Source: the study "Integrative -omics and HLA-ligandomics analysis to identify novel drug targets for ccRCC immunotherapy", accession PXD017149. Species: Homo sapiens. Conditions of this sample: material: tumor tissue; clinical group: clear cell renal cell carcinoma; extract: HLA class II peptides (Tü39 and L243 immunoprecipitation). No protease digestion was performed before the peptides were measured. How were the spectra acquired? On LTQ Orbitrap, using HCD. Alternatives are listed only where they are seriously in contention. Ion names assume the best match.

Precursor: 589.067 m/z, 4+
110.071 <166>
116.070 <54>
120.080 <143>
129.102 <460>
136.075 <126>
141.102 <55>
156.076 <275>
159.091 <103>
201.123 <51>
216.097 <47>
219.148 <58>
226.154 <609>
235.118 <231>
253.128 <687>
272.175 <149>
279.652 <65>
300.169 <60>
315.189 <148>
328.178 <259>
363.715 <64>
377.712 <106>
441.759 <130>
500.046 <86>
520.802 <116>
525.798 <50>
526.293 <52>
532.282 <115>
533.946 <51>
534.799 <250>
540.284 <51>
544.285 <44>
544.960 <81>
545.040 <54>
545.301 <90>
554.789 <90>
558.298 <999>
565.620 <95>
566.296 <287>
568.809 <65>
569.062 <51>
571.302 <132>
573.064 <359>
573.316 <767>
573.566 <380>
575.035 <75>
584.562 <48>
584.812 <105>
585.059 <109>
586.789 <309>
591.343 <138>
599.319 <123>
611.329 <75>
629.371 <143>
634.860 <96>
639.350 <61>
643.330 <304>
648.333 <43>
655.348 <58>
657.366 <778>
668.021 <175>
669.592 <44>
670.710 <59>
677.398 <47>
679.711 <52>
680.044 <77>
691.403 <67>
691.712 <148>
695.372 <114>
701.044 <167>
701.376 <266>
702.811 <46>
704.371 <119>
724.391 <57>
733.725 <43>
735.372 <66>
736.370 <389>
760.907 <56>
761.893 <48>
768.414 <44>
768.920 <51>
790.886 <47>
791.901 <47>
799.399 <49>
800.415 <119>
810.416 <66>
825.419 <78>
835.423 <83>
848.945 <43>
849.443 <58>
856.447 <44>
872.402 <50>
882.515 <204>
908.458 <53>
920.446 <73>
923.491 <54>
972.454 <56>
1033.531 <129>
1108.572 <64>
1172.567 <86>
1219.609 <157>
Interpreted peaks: y1 156.076 | y2 253.128 | y7 825.419 | y8 972.454 | y10 1172.567 | y10++ 586.789 | y11++ 643.330 | y12++ 736.370 | y13++ 800.415 | y13+++ 533.946 | y14++ 848.945 | y14+++ 566.296 | y15+++ 599.319 | b5 558.298 | b5++ 279.652 | b6 657.366 | b7++ 377.712 | b8 882.515 | b8++ 441.759 | b9++ 534.799 | b10++ 591.343 | b11++ 634.860 | b12++ 691.403 | b17+++ 668.021 | b18+++ 701.044 | y2-H2O 235.118 | y8-CH4SO 908.458 | y10-CH4SO 1108.572 | y10-CH4SO++ 554.789 | y11-CH4SO++ 611.329 | y12-CH4SO++ 704.371 | y13-CH4SO++ 768.414 | y13-NH3++ 791.901 | b5-H2O 540.284 | b6-H2O 639.350 | b9-H2O++ 525.798 | a6 629.371 | prec-CH4SO++++ 573.064 | prec-H2O++++ 584.562 | prec-NH3++++ 584.812 | int. IS 201.123 | int. PK 226.154 | int. WI-CO 272.175 | int. WI 300.169 | immonium H 110.071 | immonium W 159.091 | prec-CH4SO++++ isotope 573.316 | prec-CH4SO++++ 2nd isotope 573.566 | prec-NH3++++ isotope 585.059 | b18+++ isotope 701.376 | y13-CH4SO++ isotope 768.920 | y14++ isotope 849.443
Putative peptide: RKGTDVPKWISIM(+15.99)TERSVPH [99%]
Mods: oxidation on M13
Chemical formula: C103H169N31O30S
Monoisotopic mass: 2352.2372 Da
Backbone bonds with an ion: 12 of 19
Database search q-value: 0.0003
Order not fixed by the main ion series: R1-D5, T14-S17